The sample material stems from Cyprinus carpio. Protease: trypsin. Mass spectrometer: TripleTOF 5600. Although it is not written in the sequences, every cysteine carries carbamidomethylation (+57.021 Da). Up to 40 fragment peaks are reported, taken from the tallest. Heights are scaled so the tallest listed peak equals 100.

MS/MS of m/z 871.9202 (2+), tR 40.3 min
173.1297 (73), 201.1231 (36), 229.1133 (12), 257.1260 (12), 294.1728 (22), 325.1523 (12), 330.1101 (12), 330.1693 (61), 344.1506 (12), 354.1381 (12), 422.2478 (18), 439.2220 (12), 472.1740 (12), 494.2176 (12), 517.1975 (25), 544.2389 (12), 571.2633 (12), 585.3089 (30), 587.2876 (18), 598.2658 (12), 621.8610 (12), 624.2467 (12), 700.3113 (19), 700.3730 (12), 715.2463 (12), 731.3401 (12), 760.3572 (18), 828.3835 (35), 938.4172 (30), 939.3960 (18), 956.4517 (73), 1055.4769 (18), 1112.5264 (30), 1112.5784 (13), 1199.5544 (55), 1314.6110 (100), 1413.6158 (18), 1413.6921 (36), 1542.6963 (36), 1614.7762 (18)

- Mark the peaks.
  [(422.2478, "y3+"), (585.3089, "y4+"), (828.3835, "y6+"), (956.4517, "y7+"), (1112.5264, "y9+"), (1199.5544, "y10+"), (1314.6110, "y11+"), (1413.6921, "y12+"), (1542.6963, "y13+"), (201.1231, "b2+"), (330.1693, "b3+"), (173.1297, "a2+"), (257.1260, "int(QQ)")]

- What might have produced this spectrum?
  TVEVDSGVQQDYQFK
Reliability: 99%
Other candidates: -

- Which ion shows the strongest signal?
  The identity of the m/z 1314.6110 peak is y11+: the last 11 residues (DSGVQQDYQFK), charge 1+.

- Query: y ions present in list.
  y3, y4, y6, y7, y9, y10, y11, y12 and y13.

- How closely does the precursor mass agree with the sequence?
  The theoretical value, m/z 871.9152, yields a relative error of +5.7 ppm.

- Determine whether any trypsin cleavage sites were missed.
  None.